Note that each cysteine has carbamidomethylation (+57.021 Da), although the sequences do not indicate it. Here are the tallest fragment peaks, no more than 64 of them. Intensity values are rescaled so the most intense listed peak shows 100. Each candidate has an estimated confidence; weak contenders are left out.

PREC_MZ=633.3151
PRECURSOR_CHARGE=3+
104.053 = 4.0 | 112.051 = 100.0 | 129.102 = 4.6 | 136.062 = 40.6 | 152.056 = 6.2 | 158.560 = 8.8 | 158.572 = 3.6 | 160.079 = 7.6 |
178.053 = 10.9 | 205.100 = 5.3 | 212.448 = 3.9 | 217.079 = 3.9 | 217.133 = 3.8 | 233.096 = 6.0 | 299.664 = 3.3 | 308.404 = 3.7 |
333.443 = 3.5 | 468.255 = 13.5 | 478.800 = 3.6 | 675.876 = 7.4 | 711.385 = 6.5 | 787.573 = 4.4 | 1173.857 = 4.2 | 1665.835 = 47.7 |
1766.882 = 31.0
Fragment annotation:
m/z 468.255: y4
m/z 675.876: y13(2+)
m/z 711.385: y14(2+)
m/z 1665.835: y16
m/z 1766.882: y17
m/z 233.096: b2
m/z 129.102: y1-18
m/z 205.100: a2
m/z 104.053: Imm-M
Sequences that fit:
#1 MTDEAGEDAKLVAVPHSK (confidence 90%)
Modified residues: none
Theoretical neutral mass: 1896.9251 Da
Share of listed intensity explained: 37%
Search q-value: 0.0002
Protein's organism: Escherichia coli
Measured neutral mass: 1896.923 Da
Order not fixed by the main ion series: D3-E4, G6-V14, P15-K18

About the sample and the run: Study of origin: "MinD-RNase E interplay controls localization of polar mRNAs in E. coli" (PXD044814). Organism(s): Escherichia coli. Experimental condition: strain: chi1488 (minicell-producing); material: minicells (cell poles); extract: anti-GFP pull-down of MS2-GFP-bound RNA, on-bead tryptic digest. Proteolytic enzyme: trypsin. Tandem mass spectra were obtained on Q Exactive Plus. Note that fragments of known charge are reported as if singly charged.